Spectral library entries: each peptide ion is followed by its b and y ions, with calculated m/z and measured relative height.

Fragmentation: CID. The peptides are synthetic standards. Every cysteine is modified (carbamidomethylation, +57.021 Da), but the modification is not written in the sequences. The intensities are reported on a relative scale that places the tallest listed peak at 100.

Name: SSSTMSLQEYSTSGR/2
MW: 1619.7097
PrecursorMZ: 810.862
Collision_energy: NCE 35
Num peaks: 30
232.140 3 y2
319.172 12 y3
363.151 2 b4
400.183 5 y7++
420.220 27 y4
464.212 1 y8++
494.192 7 b5
507.252 65 y5
564.270 2 y10++
581.224 4 b6
629.790 5 y11++
670.315 53 y6
680.314 14 y12++
694.308 10 b7
723.830 21 y13++
767.346 9 y14++
799.358 56 y7
822.366 7 b8
927.417 90 y8
951.409 14 b9
1040.501 27 y9
1114.472 27 b10
1127.533 100 y10
1201.504 9 b11
1258.573 23 y11
1302.552 7 b12
1359.621 6 y12
1389.584 5 b13
1446.605 7 b14
1446.653 7 y13

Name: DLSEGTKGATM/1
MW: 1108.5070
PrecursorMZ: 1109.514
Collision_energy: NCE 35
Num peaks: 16
316.150 1 b3
322.143 1 y3
379.165 1 y4
445.193 2 b4
502.214 3 b5
507.260 28 y5
603.262 25 b6
608.307 11 y6
665.329 41 y7
731.357 12 b7
788.378 37 b8
794.371 15 y8
859.416 100 b9
881.403 40 y9
960.463 46 b10
994.487 83 y10

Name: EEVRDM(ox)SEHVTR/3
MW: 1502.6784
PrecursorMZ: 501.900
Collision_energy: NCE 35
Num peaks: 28
175.119 6 y1
256.651 42 y4++
259.092 7 b2
276.167 19 y2
315.148 1 b5++
321.172 3 y5++
358.161 4 b3
364.688 5 y6++
375.235 44 y3
388.666 4 b6++
432.182 3 b7++
438.206 100 y7++
512.294 44 y4
514.262 4 b4
565.233 33 b9++
573.770 19 y9++
614.767 10 b10++
623.304 61 y10++
629.289 42 b5
641.337 5 y5
687.825 15 y11++
728.369 6 y6
776.324 3 b6
863.356 2 b7
875.404 1 y7
990.431 1 y8
992.399 7 b8
1129.458 1 b9

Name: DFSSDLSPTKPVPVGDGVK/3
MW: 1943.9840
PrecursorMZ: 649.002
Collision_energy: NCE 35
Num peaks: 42
238.129 1 y5++
246.181 1 y2
263.103 8 b2
287.663 1 y6++
303.203 1 y3
336.190 13 y7++
350.135 2 b3
418.230 1 y4
434.250 4 y9++
437.167 1 b4
475.251 3 y5
498.298 2 y10++
539.756 5 b10++
548.822 2 y11++
552.194 4 b5
574.320 5 y6
588.283 7 b11++
597.348 18 y12++
637.817 38 b12++
640.864 23 y13++
665.278 8 b6
671.372 41 y7
686.343 2 b13++
697.406 11 y14++
752.310 11 b7
754.920 8 y15++
764.388 2 b15++
770.441 2 y8
798.436 25 y16++
821.902 2 b16++
841.952 100 y17++
849.362 2 b8
867.493 12 y9
899.947 2 b18++
915.486 1 y18++
950.410 2 b9
995.588 1 y10
1078.505 3 b10
1096.636 1 y11
1175.558 1 b11
1274.626 4 b12
1527.769 1 b15

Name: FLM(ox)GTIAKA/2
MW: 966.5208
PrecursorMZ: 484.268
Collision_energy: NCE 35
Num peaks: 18
218.150 11 y2
252.163 1 y5++
261.160 29 b2
289.187 10 y3
354.191 10 y7++
402.271 9 y4
408.195 18 b3
410.733 12 y8++
439.744 24 b8++
465.217 4 b4
503.319 4 y5
560.340 46 y6
566.264 7 b5
679.348 6 b6
707.376 100 y7
750.385 21 b7
820.460 4 y8
878.480 1 b8

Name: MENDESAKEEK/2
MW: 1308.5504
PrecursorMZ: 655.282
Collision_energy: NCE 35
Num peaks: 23
261.090 8 b2
276.155 55 y2
346.185 2 y6++
375.133 5 b3
405.198 7 y3
453.187 9 b8++
468.219 3 y8++
490.160 5 b4
525.241 5 y9++
533.293 48 y4
582.230 20 b10++
589.762 11 y10++
604.330 16 y5
619.203 42 b5
691.362 4 y6
706.235 4 b6
777.272 42 b7
820.405 6 y7
905.367 20 b8
935.432 2 y8
1034.410 100 b9
1049.475 6 y9
1163.452 33 b10